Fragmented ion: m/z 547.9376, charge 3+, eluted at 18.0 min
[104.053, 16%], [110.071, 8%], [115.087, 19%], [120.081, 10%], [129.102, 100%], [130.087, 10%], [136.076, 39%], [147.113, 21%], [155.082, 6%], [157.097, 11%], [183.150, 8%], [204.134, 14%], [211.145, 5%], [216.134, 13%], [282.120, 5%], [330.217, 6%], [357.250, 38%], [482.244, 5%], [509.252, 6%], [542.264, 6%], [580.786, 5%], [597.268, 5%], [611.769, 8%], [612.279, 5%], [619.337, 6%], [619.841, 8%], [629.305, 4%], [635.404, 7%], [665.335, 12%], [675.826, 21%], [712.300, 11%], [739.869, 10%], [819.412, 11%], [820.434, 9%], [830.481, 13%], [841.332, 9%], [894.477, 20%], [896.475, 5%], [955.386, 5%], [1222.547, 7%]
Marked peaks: y1 +K = 147.113 | y2 +G = 204.134 | y4 +FM = 482.244 | y5 +D = 597.268 | y6 +D = 712.300 | y7 +E = 841.332 | y8 +N = 955.386 | y11 +PGL = 1222.547 | y11++ = 611.769 | y12++ +K = 675.826 | y13++ +K = 739.869 | b10++ = 580.786 | y1-H2O = 129.102 | y1-NH3 = 130.087 | parent-NH3+++ = 542.264 | Imm-M = 104.053 | Imm-F = 120.081 | Imm-Y = 136.076
Peptide call: YKKPGLNEDDFMGK (prob. 0.99)
Molecular formula: C73H112N18O23S; Precursor mass error: +2.5 ppm; Explained intensity: 57%; Bonds covered: 10 of 13; From protein: Thioredoxin reductase (trxB, Q6LYN1); Protein's organism: Methanococcus maripaludis

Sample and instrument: Species listed for the study: Nitratidesulfovibrio vulgaris str. Hildenborough and Methanococcus maripaludis S2. Recorded for this sample: treatment: monoculture; material: whole cells; medium: CCMA medium, anaerobic, 37 °C; time: stationary phase. The proteins were cleaved with trypsin. MS/MS on Orbitrap Exploris 480, fragmentation by HCD.